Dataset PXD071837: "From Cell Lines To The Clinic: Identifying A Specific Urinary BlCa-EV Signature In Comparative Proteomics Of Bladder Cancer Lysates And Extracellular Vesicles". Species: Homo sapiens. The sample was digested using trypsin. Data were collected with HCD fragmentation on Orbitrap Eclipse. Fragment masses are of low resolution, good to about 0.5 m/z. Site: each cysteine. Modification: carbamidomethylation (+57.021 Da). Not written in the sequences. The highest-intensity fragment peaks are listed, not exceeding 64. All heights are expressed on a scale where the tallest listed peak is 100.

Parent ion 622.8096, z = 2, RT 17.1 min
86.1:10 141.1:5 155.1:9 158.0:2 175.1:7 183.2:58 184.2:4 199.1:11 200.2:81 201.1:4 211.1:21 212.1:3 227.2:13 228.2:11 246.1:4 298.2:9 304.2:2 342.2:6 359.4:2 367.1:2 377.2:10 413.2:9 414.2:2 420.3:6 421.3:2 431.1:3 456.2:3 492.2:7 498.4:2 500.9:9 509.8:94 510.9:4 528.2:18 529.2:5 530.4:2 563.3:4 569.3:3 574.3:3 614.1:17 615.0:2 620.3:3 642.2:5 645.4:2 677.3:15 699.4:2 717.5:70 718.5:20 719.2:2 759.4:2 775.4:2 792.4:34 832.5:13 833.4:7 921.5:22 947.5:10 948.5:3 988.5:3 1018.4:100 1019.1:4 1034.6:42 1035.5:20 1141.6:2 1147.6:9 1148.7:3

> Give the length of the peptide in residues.
Number of residues: 12.

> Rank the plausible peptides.
PLSDDPTVSASR (0.99)

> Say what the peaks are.
175.1 y1+, 420.3 y4+, 620.3 y6+, 717.5 y7+, 832.5 y8+, 947.5 y9+, 1034.6 y10+, 1147.6 y11+, 574.3 y11++, 211.1 b2+, 298.2 b3+, 413.2 b4+, 528.2 b5+, 699.4 y7-H2O+, 183.2 a2+, 614.1 precursor-H2O++, 86.1 Imm-L/I, 414.2 b4+ isotope, 421.3 y4+ isotope, 529.2 b5+ isotope, 718.5 y7+ isotope, 833.4 y8+ isotope, 948.5 y9+ isotope, 1035.5 y10+ isotope, 1148.7 y11+ isotope

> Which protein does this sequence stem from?
Proteasome assembly chaperone 2 (PSMG2, Q969U7), residues 233 to 244.

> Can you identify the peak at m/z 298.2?
mz=298.2; ion=b3+; description=the first 3 residues (PLS), charge 1+

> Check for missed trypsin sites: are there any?
There are none.

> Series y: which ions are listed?
y1, y4, y6, y7, y8, y9, y10 and y11.